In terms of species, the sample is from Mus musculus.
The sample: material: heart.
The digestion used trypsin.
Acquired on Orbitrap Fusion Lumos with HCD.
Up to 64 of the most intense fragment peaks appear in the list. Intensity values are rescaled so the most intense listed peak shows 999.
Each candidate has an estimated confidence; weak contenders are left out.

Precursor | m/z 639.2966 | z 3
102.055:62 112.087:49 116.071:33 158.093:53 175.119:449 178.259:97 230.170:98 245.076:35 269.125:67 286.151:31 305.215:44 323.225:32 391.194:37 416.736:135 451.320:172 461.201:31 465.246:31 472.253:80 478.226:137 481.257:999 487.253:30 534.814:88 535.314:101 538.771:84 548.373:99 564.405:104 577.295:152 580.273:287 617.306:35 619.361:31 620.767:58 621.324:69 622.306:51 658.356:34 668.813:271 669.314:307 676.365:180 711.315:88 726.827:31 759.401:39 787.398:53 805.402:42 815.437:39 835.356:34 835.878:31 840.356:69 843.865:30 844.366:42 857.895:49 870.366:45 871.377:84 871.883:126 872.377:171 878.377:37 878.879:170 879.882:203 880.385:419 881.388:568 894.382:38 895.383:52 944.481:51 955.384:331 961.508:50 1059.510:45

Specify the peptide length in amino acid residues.
It contains 13 residues.

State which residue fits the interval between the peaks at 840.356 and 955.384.
Peak-to-peak difference 115.028; matches aspartate (D), residue mass 115.027.

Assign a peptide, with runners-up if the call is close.
1. [TMTpro]-C[Carbamidomethyl]DMEDERVVSSER, 90%

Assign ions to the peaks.
y8^2	481.257
y1	175.119
b5	955.384
y11^2+i	669.314
b2	580.273
y11^2	668.813
y6	676.365
y5	577.295
y4	478.226
y7^2	416.736
b3	711.315
y9^2	538.771
y8-H2O^2	472.253
b4	840.356
E immonium	102.055
b7^2	620.767
y1-NH3	158.093
y8-NH3	944.481
y8	961.508
R-NH3 immonium	112.087
y9-NH3	1059.510
intact tag	305.215
y7-NH3	815.437
y3	391.194
int ED	245.076
y6-H2O	658.356
y2-H2O	286.151
b1	465.246
y4-NH3	461.201

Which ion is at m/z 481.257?
The peak at m/z 481.257 is the ion y8^2, which here means the last 8 residues (ERVVSSER), charge 2+.

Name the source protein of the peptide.
Ras-related protein Rab-3A (Rab3a, P63011), residues 137 to 149.

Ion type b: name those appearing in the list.
b1, b2, b3, b4, b5 and b7.